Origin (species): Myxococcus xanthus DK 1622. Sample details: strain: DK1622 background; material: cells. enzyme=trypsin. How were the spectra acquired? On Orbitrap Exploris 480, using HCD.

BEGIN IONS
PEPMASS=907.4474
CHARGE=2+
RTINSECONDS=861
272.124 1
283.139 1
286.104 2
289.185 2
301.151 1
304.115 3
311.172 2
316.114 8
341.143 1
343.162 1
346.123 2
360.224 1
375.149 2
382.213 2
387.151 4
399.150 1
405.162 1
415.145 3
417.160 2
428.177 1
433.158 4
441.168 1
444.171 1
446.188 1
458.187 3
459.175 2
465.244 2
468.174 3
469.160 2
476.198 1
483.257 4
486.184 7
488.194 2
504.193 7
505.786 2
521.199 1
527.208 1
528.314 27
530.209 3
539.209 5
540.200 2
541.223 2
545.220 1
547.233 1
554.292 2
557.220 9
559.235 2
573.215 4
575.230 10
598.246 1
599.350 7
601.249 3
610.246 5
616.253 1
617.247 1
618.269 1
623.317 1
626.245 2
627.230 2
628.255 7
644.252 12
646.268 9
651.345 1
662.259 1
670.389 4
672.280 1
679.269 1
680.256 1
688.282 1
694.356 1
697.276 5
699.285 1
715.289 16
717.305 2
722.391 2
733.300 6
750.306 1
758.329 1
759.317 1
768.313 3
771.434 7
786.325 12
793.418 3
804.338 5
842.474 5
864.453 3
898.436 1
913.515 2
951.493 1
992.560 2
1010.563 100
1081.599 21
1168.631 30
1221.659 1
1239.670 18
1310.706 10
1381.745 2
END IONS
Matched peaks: 289.185 = y3; 360.224 = y4; 528.314 = y6; 599.350 = y7; 670.389 = y8; 771.434 = y9; 842.474 = y10; 913.515 = y11; 1010.563 = y12; 505.786 = y12++; 1081.599 = y13; 1168.631 = y14; 1239.670 = y15; 1310.706 = y16; 1381.745 = y17; 304.115 = b3; 433.158 = b4; 504.193 = b5; 575.230 = b6; 646.268 = b7; 733.300 = b8; 804.338 = b9; 992.560 = y12-H2O; 1221.659 = y15-H2O; 286.104 = b3-H2O; 415.145 = b4-H2O; 486.184 = b5-H2O; 557.220 = b6-H2O; 628.255 = b7-H2O; 715.289 = b8-H2O; 786.325 = b9-H2O; 405.162 = a4; 476.198 = a5; 547.233 = a6; 618.269 = a7; 898.436 = prec-H2O++; 272.124 = internal EAA; 301.151 = internal AAAS; 311.172 = internal APAA; 316.114 = internal DEA; 343.162 = internal EAAA; 346.123 = internal TDE; 387.151 = internal DEAA; 417.160 = internal TDEA; 483.257 = internal PAATAA
Peptide call: STDEAAASAPAATAAPAAAAK [99%]
Modified residues: none
Formula: C75H124N22O30
Precursor mass error: -2.8 ppm
Intensity explained: 77%
Backbone bonds with an ion: 15 of 20
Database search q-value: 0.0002
Protein match: Uncharacterized protein (MXAN_2454, Q1D9J9)
Taxon: Myxococcus xanthus
Cleavage: one end was not made by the enzyme
Order not fixed by the main ion series: S1-D3, P16-A17, A19-K21